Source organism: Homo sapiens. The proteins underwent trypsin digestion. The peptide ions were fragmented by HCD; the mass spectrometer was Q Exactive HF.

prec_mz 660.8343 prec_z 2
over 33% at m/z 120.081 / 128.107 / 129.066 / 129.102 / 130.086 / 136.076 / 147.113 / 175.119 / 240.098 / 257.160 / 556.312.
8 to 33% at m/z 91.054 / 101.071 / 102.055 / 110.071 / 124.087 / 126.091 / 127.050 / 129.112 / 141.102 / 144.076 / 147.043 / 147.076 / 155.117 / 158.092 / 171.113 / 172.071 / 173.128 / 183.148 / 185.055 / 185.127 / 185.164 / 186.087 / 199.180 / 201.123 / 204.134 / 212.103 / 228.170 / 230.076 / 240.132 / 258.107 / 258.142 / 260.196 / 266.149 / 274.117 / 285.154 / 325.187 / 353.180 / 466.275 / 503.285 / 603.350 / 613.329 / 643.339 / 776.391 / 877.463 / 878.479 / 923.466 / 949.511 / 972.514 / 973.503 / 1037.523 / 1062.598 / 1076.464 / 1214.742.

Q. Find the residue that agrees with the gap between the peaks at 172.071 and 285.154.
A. The distance between the peaks is 113.083, which fits the residue mass of leucine or isoleucine (L/I), 113.084.

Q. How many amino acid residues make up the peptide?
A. 12 residues long.

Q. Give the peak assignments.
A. 129.10 y1-H2O, 130.09 y1-NH3, 136.08 Y immonium, 144.08 a1, 147.11 y1, 172.07 b1, 204.13 y2, 257.16 a2, 285.15 b2, 353.18 internal-PPGT, 556.31 y6, 613.33 y7, 776.39 y8, 972.51 y10-CH4SO

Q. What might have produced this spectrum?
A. (+57.02)-NILM(+15.99)YGPPGTGK (90%)

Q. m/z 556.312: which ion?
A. Identity of m/z 556.312: y6 - the last 6 residues (PPGTGK), charge 1+.

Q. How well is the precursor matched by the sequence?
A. theoretical_mz=660.8345; error=-0.2 ppm.

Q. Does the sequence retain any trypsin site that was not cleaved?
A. No, none.

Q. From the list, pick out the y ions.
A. y1, y2, y6, y7 and y8.